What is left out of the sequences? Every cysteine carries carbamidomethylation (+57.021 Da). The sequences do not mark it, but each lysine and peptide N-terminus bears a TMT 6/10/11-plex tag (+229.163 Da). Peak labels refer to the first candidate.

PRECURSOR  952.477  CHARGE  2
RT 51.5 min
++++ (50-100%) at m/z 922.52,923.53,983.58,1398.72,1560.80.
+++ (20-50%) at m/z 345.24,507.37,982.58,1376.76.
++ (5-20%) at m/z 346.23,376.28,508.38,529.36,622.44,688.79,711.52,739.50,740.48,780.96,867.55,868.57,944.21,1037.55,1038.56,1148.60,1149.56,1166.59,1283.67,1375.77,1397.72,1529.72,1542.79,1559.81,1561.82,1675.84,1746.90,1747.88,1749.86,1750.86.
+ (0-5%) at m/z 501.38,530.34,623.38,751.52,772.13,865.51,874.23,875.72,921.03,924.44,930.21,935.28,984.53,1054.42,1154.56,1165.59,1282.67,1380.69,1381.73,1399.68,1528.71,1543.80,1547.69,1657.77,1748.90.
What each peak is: 345.24 (b1); 376.28 (y1); 501.38 (a3); 507.37 (y2); 508.38 (y2 isotope); 529.36 (b3); 530.34 (b3 isotope); 622.44 (y3); 623.38 (y3 isotope); 688.79 (y10++); 711.52 (a5); 739.50 (b5); 751.52 (y4); 865.51 (y5); 867.55 (b6); 922.52 (y6); 982.58 (b7); 1037.55 (y7); 1148.60 (y8-NH3); 1165.59 (y8); 1282.67 (b10); 1375.77 (y10); 1380.69 (b11-NH3); 1397.72 (b11); 1528.71 (b12); 1542.79 (y12-NH3); 1543.80 (y12-NH3 isotope); 1559.81 (y12)
Ranked matches: {"DPSPIQDGNEDMK": 0.99}
Mods: only the fixed ones; Molecular formula: C74[13C]8H132N18[15N]2O29S; Calculated mass: 1902.9399 Da; Share of listed intensity explained: 43%; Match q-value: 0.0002; From protein: Calcium/calmodulin-dependent protein kinase type IV (CAMK4, Q16566); Organism: Homo sapiens; Neutral mass: 1902.939 Da; Order not shown by the fragments: P2-S3, P4-I5

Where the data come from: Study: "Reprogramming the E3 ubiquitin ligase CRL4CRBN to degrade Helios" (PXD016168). Derived from Homo sapiens. Recorded for this sample: run type: fraction series; strain: Jurkat; material: cells; health: T-cell acute lymphoblastic leukemia cell line; time: 4 hours; tmt channels: vehicle (DMSO) x3, ALV1 1 µM, ALV2 1 µM; fraction: 23. Digestion: trypsin. For these measurements the instrument was Orbitrap Fusion Lumos and fragmentation was done by CID. Fragment masses are of low resolution, good to about 0.5 m/z.